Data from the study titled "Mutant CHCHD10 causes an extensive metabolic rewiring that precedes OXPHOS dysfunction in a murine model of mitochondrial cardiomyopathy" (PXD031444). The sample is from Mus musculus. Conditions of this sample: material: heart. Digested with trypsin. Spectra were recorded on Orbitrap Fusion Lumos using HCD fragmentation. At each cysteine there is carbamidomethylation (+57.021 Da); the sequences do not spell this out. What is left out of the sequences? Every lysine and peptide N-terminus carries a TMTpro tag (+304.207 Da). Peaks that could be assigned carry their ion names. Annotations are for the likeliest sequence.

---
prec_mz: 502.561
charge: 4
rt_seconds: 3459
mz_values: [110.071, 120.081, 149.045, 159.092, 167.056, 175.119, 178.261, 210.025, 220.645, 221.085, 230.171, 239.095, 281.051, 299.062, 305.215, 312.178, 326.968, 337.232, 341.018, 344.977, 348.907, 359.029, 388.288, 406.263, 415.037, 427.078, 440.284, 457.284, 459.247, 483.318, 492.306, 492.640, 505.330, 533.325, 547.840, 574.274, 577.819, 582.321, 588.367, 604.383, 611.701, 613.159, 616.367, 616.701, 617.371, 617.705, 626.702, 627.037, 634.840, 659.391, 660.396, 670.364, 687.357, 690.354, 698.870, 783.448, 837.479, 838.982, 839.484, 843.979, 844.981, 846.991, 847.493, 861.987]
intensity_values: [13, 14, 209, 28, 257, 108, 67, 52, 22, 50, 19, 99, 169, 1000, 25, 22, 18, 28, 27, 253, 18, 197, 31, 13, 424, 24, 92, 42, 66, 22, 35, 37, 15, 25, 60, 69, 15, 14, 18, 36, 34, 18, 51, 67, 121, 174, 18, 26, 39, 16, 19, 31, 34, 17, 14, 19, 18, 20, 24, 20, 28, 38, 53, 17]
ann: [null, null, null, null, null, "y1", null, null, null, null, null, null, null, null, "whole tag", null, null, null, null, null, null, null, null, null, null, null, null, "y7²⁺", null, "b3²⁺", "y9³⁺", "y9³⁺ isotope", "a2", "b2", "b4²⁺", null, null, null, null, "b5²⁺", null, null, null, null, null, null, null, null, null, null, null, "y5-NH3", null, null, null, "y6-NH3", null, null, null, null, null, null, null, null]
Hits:
#1 IDKELINRIER [high, 90%]
Calculated mass: 2006.2134 Da; Matched intensity: 10%; Bonds covered: 5 of 10; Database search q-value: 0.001; Source protein: Tryptophan--tRNA ligase, cytoplasmic (Wars1, P32921); Residues: 116-126; Species: Mus musculus